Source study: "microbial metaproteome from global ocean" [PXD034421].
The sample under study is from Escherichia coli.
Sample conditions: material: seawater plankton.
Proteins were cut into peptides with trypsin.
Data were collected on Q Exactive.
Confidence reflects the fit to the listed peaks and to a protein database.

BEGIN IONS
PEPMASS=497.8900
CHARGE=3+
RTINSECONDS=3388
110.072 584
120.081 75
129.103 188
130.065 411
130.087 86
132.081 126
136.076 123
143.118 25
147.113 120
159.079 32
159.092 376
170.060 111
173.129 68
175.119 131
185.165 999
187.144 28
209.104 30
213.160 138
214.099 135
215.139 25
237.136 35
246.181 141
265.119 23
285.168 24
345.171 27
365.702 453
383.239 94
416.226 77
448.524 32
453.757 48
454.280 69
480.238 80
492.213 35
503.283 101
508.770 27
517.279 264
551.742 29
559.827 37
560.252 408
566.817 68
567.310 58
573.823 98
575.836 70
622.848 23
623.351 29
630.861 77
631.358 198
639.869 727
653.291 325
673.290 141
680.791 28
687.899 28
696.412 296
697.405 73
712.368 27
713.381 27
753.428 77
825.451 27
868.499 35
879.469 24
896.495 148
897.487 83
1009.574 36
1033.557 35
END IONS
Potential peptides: {"WWC[+57.0215]NDGRTPGSR": 0.99}
Molecular formula: C63H90N22O19S | Calculated monoisotopic mass: 1490.6473 Da | Mass error: +0.6 ppm | Explained intensity: 23% | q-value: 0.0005 | Taxon: Gallus gallus
Peak assignments:
m/z 159.09: W immonium
m/z 175.12: y(1)
m/z 345.17: a(2)
m/z 365.70: y(7)^2
m/z 416.23: y(4)
m/z 480.24: y(9)^2
m/z 492.21: prec-17^3
m/z 551.74: y(10)-17^2
m/z 560.25: y(10)^2
m/z 653.29: y(11)^2